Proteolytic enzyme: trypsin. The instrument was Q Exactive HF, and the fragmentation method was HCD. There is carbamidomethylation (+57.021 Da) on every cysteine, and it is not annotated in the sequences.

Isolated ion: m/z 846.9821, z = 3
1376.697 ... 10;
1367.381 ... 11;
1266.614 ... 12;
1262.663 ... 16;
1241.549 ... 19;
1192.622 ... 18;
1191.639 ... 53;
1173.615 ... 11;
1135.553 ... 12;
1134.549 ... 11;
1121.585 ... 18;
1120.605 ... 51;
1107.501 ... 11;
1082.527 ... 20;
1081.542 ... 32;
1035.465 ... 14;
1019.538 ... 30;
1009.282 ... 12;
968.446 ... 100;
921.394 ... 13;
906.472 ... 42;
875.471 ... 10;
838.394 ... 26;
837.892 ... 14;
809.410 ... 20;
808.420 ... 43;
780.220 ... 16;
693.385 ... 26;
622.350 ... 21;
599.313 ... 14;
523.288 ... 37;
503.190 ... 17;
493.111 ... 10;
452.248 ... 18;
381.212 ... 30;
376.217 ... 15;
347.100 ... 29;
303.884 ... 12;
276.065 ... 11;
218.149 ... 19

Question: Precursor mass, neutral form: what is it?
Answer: 2537.924 Da = 3 × (m/z − 1.00728).

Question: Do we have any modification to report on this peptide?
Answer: No, none.

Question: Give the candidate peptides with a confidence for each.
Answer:
1) DACGCDTGGDCECLCDAVAAYAK (almost certain)

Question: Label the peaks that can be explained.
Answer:
* 218.149 = y2
* 276.065 = int(CD)
* 347.100 = b3
* 381.212 = y3
* 452.248 = y4
* 493.111 = int(CGCD)
* 523.288 = y5
* 622.350 = y6
* 693.385 = y7
* 780.220 = b7
* 808.420 = y8
* 968.446 = y9
* 1009.282 = b10
* 1081.542 = y10
* 1241.549 = y11
Probable second peptide in the scan: ADMGGAATICSAIVSAAK, 2+, precursor 847.42. Ions: y4 376.217, b6 503.190, y9 906.472, y12 1191.639, y13 1262.663